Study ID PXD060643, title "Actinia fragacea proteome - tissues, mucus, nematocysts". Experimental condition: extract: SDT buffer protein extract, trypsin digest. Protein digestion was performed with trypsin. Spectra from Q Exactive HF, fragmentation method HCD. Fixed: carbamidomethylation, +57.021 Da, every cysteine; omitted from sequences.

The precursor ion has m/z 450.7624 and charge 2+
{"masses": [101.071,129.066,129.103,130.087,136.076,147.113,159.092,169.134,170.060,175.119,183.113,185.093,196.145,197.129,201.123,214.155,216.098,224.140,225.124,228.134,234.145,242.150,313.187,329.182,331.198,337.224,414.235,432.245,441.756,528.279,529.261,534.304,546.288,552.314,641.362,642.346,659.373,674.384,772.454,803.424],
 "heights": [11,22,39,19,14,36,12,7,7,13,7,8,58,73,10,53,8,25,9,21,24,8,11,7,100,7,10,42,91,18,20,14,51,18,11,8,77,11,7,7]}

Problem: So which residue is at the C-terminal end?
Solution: K (lysine).

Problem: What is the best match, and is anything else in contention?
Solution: QILNTPSK (secure)

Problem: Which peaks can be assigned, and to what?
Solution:
- a1, 101.071
- y1-18, 129.103
- y1-17, 130.087
- y1, 147.113
- int. PS, 185.093
- a2, 214.155
- int. NT, 216.098
- b2-18, 224.140
- b2-17, 225.124
- int. LN, 228.134
- y2, 234.145
- b2, 242.150
- y3-18, 313.187
- int. LNT, 329.182
- y3, 331.198
- b3-18, 337.224
- y4-18, 414.235
- y4, 432.245
- precursor-18^2, 441.756
- y5-18, 528.279
- y5-17, 529.261
- y5, 546.288
- b5-18, 552.314
- y6-18, 641.362
- y6-17, 642.346
- y6, 659.373
- y7, 772.454

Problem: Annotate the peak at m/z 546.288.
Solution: The ion at m/z 546.288 is y5, corresponding to the last 5 residues (NTPSK), charge 1+.

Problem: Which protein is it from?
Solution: Uncharacterized protein LOC116294163 (LOC116294163, A0A6P8HR47, Actinia tenebrosa), residues 104 to 111.

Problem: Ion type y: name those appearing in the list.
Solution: y1, y2, y3, y4, y5, y6 and y7.

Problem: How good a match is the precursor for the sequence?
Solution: The m/z calculates to 450.7611, so the error is +2.9 ppm.